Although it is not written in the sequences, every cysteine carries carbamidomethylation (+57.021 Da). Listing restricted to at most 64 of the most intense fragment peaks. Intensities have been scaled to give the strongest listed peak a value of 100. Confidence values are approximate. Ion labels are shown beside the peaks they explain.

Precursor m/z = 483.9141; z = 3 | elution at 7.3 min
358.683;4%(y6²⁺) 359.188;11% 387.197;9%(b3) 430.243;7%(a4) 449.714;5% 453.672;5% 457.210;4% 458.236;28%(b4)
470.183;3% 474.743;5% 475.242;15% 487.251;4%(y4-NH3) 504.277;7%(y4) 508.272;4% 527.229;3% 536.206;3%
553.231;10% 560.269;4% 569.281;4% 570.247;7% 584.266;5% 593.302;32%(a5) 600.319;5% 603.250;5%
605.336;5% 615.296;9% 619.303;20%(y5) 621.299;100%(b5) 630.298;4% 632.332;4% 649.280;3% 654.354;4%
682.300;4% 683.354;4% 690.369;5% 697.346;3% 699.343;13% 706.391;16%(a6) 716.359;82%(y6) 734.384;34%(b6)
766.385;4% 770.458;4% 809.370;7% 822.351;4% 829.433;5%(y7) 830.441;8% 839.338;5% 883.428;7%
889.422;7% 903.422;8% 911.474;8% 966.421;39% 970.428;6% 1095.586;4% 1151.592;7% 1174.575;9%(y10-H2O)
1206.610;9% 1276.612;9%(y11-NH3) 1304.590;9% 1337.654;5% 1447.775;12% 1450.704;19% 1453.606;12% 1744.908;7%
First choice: RTEAYLPDDKNK (confident, 99%)
Calculated monoisotopic mass: 1448.7260 Da
Error: -3.8 ppm
Intensity explained: 51%
Source protein: Protein transport protein Sec16A (Sec16a, E9QAT4)
Species: Mus musculus
Order not shown by the fragments: R1-E3, D9-K12

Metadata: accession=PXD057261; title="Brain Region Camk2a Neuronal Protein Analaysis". The sample is from Mus musculus. Recorded for this sample: extract: BONCAT-labelled protein enrichment (DBCO beads). Cleaved with trypsin. Data acquired on timsTOF Pro.